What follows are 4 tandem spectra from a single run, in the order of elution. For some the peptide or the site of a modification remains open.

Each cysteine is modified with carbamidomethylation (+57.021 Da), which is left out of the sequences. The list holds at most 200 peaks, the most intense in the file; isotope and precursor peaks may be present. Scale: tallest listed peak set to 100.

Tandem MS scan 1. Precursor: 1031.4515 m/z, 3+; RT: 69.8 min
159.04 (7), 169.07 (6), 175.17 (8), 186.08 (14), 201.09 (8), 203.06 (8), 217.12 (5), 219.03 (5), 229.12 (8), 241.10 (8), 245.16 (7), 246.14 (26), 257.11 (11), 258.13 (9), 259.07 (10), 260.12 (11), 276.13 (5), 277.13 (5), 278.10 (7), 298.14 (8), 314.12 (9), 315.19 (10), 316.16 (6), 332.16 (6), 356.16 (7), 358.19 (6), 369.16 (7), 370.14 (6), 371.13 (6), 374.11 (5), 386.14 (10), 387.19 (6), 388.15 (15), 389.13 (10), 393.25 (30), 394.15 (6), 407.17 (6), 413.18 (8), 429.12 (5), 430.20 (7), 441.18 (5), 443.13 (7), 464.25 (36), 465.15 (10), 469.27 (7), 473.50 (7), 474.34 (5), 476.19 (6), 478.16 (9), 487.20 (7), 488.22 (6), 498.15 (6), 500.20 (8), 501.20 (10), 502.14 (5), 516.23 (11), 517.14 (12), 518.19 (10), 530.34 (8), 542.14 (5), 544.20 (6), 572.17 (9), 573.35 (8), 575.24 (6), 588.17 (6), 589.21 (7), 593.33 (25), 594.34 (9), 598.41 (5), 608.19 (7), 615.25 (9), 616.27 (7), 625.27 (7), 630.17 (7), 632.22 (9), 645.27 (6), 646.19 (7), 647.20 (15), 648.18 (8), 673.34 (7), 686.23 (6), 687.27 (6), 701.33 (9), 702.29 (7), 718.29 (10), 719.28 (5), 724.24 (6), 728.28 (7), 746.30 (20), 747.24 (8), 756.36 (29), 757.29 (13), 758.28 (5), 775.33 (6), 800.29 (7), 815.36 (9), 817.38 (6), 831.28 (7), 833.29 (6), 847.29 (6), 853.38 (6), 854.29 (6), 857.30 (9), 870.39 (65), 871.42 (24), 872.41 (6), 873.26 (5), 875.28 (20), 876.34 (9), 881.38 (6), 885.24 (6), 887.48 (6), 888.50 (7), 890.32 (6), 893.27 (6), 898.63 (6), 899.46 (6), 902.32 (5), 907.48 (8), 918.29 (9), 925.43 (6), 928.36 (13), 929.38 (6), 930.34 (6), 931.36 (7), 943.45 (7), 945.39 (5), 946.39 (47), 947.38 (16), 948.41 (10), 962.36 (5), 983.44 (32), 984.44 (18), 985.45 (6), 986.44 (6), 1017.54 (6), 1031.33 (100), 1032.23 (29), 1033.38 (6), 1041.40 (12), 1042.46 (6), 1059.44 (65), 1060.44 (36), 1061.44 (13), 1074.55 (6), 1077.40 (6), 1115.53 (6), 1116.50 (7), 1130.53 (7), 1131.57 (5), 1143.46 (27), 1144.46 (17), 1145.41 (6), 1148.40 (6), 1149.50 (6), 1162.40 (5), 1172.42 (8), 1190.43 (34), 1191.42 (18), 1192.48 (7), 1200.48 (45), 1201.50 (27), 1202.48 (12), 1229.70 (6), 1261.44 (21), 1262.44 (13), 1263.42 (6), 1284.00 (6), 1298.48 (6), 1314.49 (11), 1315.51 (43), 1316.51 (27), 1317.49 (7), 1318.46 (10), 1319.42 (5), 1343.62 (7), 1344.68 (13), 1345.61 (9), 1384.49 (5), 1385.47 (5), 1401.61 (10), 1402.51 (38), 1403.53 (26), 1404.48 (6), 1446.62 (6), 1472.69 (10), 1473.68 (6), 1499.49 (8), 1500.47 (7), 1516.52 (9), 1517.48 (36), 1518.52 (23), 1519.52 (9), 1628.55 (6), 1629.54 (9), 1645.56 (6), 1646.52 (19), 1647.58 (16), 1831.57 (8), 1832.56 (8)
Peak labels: b9 at 1059.44, y7 at 870.39, b8 at 946.39, y10 at 1200.48, y11 at 1315.51, y12 at 1402.51, y4 at 464.25, y13 at 1517.48, b9 isotope at 1060.44, b10 at 1190.43, y8 at 983.44, y3 at 393.25, y6 at 756.36, y11 isotope at 1316.51, y10 isotope at 1201.50, y9 at 1143.46, y2 at 246.14, y12 isotope at 1403.53, y5 at 593.33, y7 isotope at 871.42, y13 isotope at 1518.52, b11 at 1261.44, b7 at 875.28, b6 at 746.30, y8 isotope at 984.44, b10 isotope at 1191.42, y9 isotope at 1144.46, b8 isotope at 947.38, b5 at 647.20, b8-H2O at 928.36, b11 isotope at 1262.44, y6 isotope at 757.29, b9-H2O at 1041.40, b2 at 260.12, b12 at 1318.46, y4 isotope at 465.15, b7 isotope at 876.34, y5 isotope at 594.34, b7-H2O at 857.30, b10-H2O at 1172.42, b6 isotope at 747.24, b5 isotope at 648.18, y2-NH3 at 229.12, b9²⁺ at 530.34, b5-NH3 at 630.17, b6-H2O at 728.28, y7-NH3 at 853.38, y5-H2O at 575.24, y3 isotope at 394.15, b3-H2O at 371.13, y18²⁺ at 1017.54, b13 at 1446.62, y11-NH3 at 1298.48, b12 isotope at 1319.42
ID: MKEEEVEALMAGQEDSN[+0.9840]GCINYEAFVK [likely, 70%]; alternatively MKEEEVEALMAGQEDSNGCIN[+0.9840]YEAFVK [long shot, 15%]; alternatively MKEEEVEALMAGQ[+0.9840]EDSNGCINYEAFVK [long shot, 10%]
Too few site-determining ions to place the modification firmly.
Measured neutral mass: 3091.333 Da

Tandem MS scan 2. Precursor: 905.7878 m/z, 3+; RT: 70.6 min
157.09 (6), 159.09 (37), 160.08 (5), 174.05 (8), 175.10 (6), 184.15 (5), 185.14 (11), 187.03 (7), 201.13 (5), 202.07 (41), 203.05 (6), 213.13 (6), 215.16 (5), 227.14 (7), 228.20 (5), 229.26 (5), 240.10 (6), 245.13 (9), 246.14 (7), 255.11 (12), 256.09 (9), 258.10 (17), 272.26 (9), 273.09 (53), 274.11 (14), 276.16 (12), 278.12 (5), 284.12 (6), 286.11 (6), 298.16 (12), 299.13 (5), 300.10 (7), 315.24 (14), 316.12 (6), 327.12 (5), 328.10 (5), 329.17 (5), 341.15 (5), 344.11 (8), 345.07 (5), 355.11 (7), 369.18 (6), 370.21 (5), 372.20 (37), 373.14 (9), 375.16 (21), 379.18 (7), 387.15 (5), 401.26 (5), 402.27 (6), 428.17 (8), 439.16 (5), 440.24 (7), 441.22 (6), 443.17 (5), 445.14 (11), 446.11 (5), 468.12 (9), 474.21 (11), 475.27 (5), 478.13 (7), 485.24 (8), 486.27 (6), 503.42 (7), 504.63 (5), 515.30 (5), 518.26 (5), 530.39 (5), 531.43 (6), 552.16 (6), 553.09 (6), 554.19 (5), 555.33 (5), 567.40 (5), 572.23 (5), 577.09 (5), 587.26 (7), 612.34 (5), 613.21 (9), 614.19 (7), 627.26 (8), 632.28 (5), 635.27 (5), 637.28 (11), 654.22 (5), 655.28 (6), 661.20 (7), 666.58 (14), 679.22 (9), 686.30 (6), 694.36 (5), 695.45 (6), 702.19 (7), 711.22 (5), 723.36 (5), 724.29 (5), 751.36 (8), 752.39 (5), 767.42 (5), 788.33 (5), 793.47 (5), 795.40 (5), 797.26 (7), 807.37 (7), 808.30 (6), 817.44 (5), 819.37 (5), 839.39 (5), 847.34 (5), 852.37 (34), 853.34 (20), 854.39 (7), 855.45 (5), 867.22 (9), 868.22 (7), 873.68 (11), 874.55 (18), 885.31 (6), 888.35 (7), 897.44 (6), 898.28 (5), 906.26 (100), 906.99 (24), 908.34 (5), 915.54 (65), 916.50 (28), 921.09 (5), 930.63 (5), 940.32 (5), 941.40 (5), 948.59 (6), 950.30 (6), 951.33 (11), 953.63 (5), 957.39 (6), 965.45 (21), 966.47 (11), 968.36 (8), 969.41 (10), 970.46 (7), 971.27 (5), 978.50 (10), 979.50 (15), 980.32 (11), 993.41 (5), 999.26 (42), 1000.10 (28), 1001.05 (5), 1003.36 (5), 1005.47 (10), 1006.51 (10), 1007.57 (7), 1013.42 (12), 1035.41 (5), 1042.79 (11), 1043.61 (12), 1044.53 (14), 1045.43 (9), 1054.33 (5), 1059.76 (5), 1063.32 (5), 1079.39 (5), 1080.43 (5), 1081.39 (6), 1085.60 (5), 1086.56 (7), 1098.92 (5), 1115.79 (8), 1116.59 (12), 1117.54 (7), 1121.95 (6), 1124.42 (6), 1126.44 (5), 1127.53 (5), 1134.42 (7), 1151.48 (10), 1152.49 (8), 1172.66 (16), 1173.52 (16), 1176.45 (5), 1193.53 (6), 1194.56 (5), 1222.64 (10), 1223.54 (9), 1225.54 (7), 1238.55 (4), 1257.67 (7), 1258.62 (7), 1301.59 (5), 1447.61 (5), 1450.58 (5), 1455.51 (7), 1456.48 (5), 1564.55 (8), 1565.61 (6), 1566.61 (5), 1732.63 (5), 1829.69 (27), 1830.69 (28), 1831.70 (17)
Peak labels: y17²⁺ at 915.54, b3 at 273.09, b2 at 202.07, immonium W at 159.09, b4 at 372.20, y7 at 852.37, y17 isotope at 1830.69, y17 at 1829.69, y8 at 965.45, y3 at 375.16, y7 isotope at 853.34, y2-H2O at 258.10, y21²⁺ at 1172.66, y18²⁺ at 979.50, y2 at 276.16, y4 at 474.21, y5 at 637.28, y9 or b11 at 1151.48, b4 isotope at 373.14, b5 at 485.24, a4 at 344.11, y6 at 751.36, a2 at 174.05, y23²⁺ at 1257.67, b4-NH3 at 355.11, b21²⁺ at 1121.95, y6 isotope at 752.39, b6 at 572.23, y10 at 1238.55
ID: NSAVISWKPPADD[-18.0106]GGSWITNYVVEK [long shot, 35%]; alternatively NSAVISWKPPAD[-18.0106]DGGSWITNYVVEK [long shot, 35%]; alternatively NSAVISWKPPADDGGS[-18.0106]WITNYVVEK [long shot, 10%]
Too few site-determining ions to place the modification firmly.
Measured neutral mass: 2714.342 Da

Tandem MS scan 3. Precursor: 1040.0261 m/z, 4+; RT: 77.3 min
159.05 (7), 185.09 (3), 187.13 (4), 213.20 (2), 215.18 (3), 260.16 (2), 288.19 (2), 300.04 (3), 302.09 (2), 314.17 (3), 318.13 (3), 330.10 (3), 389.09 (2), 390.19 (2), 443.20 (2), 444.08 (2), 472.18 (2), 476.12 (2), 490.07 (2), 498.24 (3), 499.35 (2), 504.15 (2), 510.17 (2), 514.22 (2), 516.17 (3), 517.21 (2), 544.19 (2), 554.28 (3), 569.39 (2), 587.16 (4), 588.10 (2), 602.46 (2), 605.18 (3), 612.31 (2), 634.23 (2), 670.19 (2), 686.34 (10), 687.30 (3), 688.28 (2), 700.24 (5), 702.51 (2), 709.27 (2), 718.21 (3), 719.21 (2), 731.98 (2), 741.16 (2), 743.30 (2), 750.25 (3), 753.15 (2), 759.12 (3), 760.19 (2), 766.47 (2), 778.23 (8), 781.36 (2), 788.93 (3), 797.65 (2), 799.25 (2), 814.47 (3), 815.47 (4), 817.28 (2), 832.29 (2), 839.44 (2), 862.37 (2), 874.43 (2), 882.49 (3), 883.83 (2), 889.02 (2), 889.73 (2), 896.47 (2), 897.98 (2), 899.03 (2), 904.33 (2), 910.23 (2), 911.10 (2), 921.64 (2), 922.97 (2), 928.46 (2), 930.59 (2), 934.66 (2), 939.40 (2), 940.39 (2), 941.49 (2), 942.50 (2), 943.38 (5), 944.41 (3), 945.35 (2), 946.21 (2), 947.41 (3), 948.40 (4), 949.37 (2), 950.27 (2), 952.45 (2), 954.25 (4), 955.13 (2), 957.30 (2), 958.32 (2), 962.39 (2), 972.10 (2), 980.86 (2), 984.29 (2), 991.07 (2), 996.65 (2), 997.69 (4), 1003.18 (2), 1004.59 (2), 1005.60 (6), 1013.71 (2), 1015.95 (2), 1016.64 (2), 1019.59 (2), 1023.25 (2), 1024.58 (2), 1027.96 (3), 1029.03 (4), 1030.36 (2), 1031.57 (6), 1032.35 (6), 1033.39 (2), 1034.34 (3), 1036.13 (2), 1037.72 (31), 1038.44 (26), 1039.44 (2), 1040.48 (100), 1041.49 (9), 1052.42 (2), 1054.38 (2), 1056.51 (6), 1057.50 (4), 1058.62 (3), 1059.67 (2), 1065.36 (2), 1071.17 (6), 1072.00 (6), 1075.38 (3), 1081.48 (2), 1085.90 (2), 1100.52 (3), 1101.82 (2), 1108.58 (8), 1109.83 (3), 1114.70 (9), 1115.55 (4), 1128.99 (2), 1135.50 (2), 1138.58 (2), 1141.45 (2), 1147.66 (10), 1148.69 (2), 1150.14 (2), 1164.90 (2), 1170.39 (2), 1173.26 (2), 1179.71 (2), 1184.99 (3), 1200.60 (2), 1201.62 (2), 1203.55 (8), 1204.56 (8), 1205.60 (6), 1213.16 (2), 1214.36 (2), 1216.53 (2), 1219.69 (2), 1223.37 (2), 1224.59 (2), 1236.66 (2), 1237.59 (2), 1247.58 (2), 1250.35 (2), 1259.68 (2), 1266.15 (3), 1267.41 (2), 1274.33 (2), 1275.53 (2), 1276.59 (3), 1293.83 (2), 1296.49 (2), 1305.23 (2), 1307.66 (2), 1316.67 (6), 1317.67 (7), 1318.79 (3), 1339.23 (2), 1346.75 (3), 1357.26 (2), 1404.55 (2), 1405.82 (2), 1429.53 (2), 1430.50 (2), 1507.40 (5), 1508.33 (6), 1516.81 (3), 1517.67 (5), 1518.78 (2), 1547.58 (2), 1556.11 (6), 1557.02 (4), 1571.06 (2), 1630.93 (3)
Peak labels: y7 at 686.34, y11 at 1203.55, immonium W at 159.05, y12 at 1316.67, y10 at 1056.51, y9 at 943.38, b6-H2O at 700.24, y15²⁺ at 815.47, b5-H2O at 587.16, y10 isotope at 1057.50, y7 isotope at 687.30, y14 at 1516.81, b6 at 718.21, b3-H2O at 300.04, b5 at 605.18, y8 at 814.47, y3-NH3 at 330.10, b3 at 318.13, y9 isotope at 944.41, y22²⁺ at 1200.60, b7 at 817.28, b4 at 504.15, b7-H2O at 799.25, b6 isotope at 719.21, y5-H2O at 443.20
ID: DSDWTLVETPPGEEQAKQNANSQLSILFIEKPQGGTVK picked at isotope +2 [toss-up, 40%]; alternatively DSDWTLVETPPGEEQAKQNAN[+0.9840]SQLSILFIEKPQGGTVK picked at isotope +1 [long shot, 30%]; alternatively DSDWTLVETPPGEEQAKQN[+0.9840]ANSQLSILFIEKPQGGTVK picked at isotope +1 [long shot, 15%]; alternatively DSDWTLVETPPGEEQ[+0.9840]AKQNANSQLSILFIEKPQGGTVK picked at isotope +1 [long shot, 10%]
Deamidation and a 13C precursor both add about 1 Da.
Measured neutral mass: 4156.075 Da (M+2 peak)

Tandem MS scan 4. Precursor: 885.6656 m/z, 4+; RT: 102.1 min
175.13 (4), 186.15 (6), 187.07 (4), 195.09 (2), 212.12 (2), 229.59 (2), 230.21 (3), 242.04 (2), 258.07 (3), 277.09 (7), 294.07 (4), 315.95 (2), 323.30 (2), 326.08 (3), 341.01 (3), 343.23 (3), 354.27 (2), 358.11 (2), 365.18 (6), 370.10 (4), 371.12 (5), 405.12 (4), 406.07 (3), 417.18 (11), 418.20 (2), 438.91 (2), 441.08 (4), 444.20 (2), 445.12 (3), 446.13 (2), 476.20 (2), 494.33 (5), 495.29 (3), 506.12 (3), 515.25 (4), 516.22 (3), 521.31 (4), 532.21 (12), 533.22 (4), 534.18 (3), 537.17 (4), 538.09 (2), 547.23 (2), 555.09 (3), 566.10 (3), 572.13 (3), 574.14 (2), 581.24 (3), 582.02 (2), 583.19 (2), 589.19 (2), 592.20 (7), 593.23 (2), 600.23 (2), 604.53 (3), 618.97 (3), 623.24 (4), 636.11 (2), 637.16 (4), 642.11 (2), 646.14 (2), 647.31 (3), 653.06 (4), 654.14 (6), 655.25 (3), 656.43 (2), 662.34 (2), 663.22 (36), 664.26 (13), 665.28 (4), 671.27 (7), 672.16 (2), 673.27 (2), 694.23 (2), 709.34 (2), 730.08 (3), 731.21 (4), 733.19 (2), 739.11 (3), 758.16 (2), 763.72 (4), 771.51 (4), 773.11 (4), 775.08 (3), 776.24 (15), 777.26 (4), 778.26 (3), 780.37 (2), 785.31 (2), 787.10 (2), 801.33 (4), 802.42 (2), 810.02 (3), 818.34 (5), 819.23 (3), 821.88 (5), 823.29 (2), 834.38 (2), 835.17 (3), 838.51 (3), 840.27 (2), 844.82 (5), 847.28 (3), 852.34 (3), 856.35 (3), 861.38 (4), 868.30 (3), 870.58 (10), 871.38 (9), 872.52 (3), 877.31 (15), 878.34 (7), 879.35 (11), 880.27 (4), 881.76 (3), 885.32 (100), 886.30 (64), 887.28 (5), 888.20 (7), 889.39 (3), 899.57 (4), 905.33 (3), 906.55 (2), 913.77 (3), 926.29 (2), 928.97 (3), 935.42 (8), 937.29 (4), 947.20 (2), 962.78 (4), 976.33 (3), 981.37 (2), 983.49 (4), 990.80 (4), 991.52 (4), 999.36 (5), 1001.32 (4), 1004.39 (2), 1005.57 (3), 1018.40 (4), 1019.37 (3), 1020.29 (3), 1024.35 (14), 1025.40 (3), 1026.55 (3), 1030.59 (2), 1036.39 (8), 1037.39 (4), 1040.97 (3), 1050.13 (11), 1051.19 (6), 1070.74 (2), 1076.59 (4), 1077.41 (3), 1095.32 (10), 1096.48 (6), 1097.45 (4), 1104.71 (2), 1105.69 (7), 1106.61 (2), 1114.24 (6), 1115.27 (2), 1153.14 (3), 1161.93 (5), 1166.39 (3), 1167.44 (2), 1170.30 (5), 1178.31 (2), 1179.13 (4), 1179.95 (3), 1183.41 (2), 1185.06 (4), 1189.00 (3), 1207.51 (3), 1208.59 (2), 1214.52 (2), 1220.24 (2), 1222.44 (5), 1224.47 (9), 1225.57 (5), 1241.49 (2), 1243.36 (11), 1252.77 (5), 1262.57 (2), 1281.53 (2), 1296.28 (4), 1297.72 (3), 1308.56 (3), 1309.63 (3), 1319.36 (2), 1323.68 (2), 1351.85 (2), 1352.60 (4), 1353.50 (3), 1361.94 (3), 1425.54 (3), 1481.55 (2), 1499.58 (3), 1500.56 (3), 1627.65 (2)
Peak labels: y5 at 663.22, y7 at 877.31, y6 at 776.24, y8 at 1024.35, y5 isotope at 664.26, y4 at 532.21, y17²⁺ at 1050.13, y3 at 417.18, y20-H2O²⁺ or y20-NH3²⁺ at 1243.36, y10 at 1224.47, y15²⁺ at 935.42, b11 at 1036.39, y7 isotope at 878.34, b8 at 671.27, y18²⁺ at 1114.24, b5 at 371.12, y10 isotope at 1225.57, b9 at 818.34, y16²⁺ at 999.36, b22²⁺ at 1222.44, b11 isotope at 1037.39, y4 isotope at 533.22, y1 at 175.13, b15²⁺ at 771.51, y6 isotope at 777.26, b6-NH3 at 441.08, b11-H2O at 1018.40, y11 at 1352.60, y8 isotope at 1025.40, b7 at 572.13, y11 isotope at 1353.50, b7-NH3 at 555.09, b10 at 905.33, b12-NH3 at 1166.39, y12 at 1499.58, b9 isotope at 819.23, y10-NH3 at 1207.51, y12 isotope at 1500.56, b8 isotope at 672.16, y3 isotope at 418.20, b12-NH3 isotope at 1167.44, y10-NH3 isotope at 1208.59, y5-NH3 at 646.14, b12 at 1183.41
ID: AGGANSNVFSMFEQTQIQEFKEAFTIMDQNR picked at isotope +1 [very likely, 85%]
Molecular formula: C153H232N42O51S2; Share of listed intensity explained: 29%; Bonds covered: 22 of 30; Measured neutral mass: 3538.633 Da (M+1 peak)

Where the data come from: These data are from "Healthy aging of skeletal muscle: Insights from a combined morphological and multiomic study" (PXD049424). Taxon: Homo sapiens. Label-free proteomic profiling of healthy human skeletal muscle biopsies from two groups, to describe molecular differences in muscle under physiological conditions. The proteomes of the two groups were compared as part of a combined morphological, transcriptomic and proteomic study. Experimental condition: material: skeletal muscle biopsy; clinical group: healthy (no neuromuscular disorder); extract: whole tissue protein lysate, tryptic digest. Enzymatic digestion was performed using trypsin. The peptide ions were fragmented by HCD; the mass spectrometer was Orbitrap Fusion Lumos. Fragment m/z values are accurate only to about 0.5.